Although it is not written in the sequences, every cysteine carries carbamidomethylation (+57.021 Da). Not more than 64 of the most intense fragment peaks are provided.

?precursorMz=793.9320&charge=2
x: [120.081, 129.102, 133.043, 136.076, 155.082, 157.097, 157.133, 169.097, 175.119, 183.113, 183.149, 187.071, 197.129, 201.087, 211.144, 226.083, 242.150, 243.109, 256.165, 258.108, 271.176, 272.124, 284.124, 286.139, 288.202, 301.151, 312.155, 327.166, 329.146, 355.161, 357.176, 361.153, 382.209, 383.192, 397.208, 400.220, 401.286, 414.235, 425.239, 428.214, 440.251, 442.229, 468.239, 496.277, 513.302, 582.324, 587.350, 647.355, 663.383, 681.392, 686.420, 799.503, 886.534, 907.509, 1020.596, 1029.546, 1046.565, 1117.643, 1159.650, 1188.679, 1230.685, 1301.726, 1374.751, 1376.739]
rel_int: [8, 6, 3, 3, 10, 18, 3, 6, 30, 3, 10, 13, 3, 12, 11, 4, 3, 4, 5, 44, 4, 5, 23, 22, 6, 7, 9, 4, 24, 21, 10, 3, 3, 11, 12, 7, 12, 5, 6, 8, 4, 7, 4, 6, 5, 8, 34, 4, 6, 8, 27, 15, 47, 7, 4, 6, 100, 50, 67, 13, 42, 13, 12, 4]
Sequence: VGEAALCSLVGELLR
P(correct): 0.99
Modified residues: only the fixed ones
Formula: C68H119N19O22S
Precursor mass error: -0.2 ppm
Matched intensity: 66%
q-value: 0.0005
Specificity: one end was not made by the enzyme
Explained peaks:
  1046.565 y9
  1159.650 y10
  886.534 y8
  258.108 int GEA
  1230.685 y11
  587.350 y5
  175.119 y1
  686.420 y6
  329.146 int GEAA
  286.139 b3
  157.097 b2
  799.503 y7
  1301.726 y12
  187.071 int GE
  201.087 int EA
  401.286 y3
  357.176 b4
  428.214 b5
  400.220 a5
  288.202 y2
  129.102 a2
  1029.546 y9-NH3
  256.165 int AAL
  272.124 int EAA
  513.302 y4-NH3
  271.176 y2-NH3
  133.043 immonium C(cam)
  361.153 int LCS

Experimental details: Organisms in this study: Spodoptera frugiperda and Trichoplusia ni. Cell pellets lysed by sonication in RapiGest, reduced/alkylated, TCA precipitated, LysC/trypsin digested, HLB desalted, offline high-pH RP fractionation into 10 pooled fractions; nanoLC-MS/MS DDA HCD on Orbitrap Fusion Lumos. Experimental condition: strain: Sf21; material: cells; extract: tryptic peptides, high pH reversed-phase prefractionated; method: MaxQuant Andromeda peak list, HCD FTMS. Proteolysis was carried out with trypsin. The peak lists were processed by MaxQuant, which moves fragments of known charge to their 1+ m/z.